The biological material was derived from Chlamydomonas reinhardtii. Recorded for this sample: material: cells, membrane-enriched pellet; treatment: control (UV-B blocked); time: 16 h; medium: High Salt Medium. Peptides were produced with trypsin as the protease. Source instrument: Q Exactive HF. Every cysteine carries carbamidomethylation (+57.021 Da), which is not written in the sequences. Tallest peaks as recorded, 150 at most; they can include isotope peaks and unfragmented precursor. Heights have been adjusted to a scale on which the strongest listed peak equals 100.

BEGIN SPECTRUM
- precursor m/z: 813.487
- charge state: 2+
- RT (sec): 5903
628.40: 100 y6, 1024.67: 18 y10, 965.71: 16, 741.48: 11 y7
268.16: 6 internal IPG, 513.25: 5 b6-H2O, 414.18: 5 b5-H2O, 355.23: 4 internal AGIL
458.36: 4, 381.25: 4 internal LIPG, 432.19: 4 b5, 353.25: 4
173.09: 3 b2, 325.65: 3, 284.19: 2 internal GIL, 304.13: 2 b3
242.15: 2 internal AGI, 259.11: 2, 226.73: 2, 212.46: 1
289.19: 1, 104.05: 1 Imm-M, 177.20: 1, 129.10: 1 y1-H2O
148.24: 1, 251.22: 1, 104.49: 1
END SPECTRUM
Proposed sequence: TAMAGVAGILIPGLLTK (90%)
Intensity explained: 83%
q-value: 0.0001
Precursor neutral mass: 1624.959 Da
Stretches of unproven order: T1-A2, A4-G5, V6-A7, G8-L10, P12-K17